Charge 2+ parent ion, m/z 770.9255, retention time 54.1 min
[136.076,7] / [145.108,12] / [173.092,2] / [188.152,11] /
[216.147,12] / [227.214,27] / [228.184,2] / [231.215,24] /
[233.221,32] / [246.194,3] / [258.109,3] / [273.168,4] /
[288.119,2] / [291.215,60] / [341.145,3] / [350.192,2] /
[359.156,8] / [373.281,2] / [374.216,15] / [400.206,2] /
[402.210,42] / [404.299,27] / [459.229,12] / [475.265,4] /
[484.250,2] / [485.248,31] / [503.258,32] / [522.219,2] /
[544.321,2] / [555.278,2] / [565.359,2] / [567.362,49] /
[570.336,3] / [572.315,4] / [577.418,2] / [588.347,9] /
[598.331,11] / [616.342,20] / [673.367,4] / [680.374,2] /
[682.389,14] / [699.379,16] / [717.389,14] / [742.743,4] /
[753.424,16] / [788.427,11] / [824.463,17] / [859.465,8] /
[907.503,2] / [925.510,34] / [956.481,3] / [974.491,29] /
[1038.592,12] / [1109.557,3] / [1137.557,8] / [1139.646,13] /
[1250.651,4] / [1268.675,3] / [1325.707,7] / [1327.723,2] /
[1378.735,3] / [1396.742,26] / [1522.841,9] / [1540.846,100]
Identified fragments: 291.215 is y1 +K(+144.10) | 404.299 is y2 +I | 567.362 is y3 +Y | 682.389 is y4 +D | 753.424 is y5 +A | 824.463 is y6 +A | 925.510 is y7 +T | 1038.592 is y8 +I | 1139.646 is y9 +T | 1268.675 is y10 +E | 1325.707 is y11 +G | 216.147 is b1 +(+144.10)-A | 273.168 is b2 +G | 402.210 is b3 +E | 503.258 is b4 +T | 616.342 is b5 +I | 717.389 is b6 +T | 788.427 is b7 +A | 859.465 is b8 +A | 974.491 is b9 +D | 1137.557 is b10 +Y | 907.503 is y7-H2O | 485.248 is b4-H2O | 598.331 is b5-H2O | 699.379 is b6-H2O | 956.481 is b9-H2O | 188.152 is a1 | 374.216 is a3 | 475.265 is a4 | 588.347 is a5 | 1109.557 is a10 | 1540.846 is p | 173.092 is TA internal | 258.109 is AAD internal | 288.119 is GET internal | 359.156 is TAAD internal | 136.076 is imm Y | 145.108 is whole tag
Candidate: (+144.10)-AGETITAADYIK(+144.10)
Certainty: secure, 99%
Formula: C63[13C]6H113N15[15N]2O22
Matched intensity: 79%
Bond coverage: 11 of 11
Observed mass: 1539.836 Da
Order not fixed by the main ion series: none

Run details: Derived from Neisseria gonorrhoeae. Conditions of this sample: material: cells; medium: GC agar; time: 20 h growth; extract: whole-cell lysate, tryptic peptides; itraq channels: reference strain ATCC 49226 (114) and three cephalosporin-resistant clinical isolates (115, 116, 117). For digestion, trypsin was used. The mass spectrometer used for acquisition was Q Exactive.